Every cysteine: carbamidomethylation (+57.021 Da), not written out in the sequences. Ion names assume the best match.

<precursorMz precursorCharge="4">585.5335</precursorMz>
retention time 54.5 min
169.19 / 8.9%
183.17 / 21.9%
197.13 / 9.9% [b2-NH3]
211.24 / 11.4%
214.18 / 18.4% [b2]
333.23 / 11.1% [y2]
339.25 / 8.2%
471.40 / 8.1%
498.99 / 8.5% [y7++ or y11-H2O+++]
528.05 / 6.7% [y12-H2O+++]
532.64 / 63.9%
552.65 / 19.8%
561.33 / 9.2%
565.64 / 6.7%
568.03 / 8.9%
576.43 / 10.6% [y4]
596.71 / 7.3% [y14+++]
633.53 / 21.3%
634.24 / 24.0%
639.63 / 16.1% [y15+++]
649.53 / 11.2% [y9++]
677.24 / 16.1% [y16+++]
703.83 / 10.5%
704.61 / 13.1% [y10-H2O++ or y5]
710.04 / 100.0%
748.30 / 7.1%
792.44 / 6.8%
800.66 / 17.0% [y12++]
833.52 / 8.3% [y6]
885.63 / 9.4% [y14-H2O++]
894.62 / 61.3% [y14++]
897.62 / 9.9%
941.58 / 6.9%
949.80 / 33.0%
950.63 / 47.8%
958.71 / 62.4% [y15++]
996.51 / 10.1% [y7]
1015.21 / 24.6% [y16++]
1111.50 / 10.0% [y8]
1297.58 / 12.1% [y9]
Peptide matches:
- VNPIQGMSSKWDYEKNEWK (confident, 99%)
Modified residues: none; Monoisotopic mass: 2338.1052 Da; Precursor mass error: -0.1 ppm; Matched intensity: 44%; Backbone bonds with an ion: 11 of 18; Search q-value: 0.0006; Taxon: Pogona vitticeps; Neutral mass: 2338.105 Da

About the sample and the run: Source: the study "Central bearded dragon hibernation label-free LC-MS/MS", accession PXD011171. Species of origin: Pogona vitticeps. Proteins were subjected to digestion with trypsin. Run on Orbitrap Fusion Lumos. Fragments were measured at unit resolution, so match them within 0.5 m/z.